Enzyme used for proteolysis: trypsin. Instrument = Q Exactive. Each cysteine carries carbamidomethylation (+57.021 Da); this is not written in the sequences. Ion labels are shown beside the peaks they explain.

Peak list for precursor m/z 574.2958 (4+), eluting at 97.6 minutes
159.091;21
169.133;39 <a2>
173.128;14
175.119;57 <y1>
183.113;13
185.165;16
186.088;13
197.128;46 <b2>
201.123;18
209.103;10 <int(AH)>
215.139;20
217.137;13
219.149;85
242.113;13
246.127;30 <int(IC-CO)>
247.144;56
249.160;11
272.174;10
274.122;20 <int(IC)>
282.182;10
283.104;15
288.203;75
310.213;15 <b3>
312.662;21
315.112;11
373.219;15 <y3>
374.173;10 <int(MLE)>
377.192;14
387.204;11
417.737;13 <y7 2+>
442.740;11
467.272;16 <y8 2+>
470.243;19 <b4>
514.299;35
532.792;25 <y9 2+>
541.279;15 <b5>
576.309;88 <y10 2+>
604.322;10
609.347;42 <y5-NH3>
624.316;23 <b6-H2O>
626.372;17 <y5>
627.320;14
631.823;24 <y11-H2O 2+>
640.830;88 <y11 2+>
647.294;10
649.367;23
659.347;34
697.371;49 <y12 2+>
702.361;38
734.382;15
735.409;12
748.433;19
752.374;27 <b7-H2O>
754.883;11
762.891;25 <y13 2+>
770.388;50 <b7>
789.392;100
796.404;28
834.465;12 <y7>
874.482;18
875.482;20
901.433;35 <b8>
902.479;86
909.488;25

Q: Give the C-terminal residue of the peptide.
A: Arginine, symbol R.

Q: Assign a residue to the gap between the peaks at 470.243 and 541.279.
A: Here the gap is 71.036, a match for alanine (A) with its residue mass of 71.037.

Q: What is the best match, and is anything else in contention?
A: PVICATQMLESMVAHPRPTR, probability 99%

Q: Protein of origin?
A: Pyruvate kinase (pklr, A0A8C4E580), residues 438 to 457 (other genes whose proteins hold it: 1).

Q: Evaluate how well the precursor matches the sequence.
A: Compared with the calculated m/z (574.2946), the error amounts to +2.1 ppm.

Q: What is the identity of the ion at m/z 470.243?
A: The peak at m/z 470.243 is the ion b4, which here means the first 4 residues (PVIC), charge 1+.

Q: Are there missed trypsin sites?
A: Zero missed sites.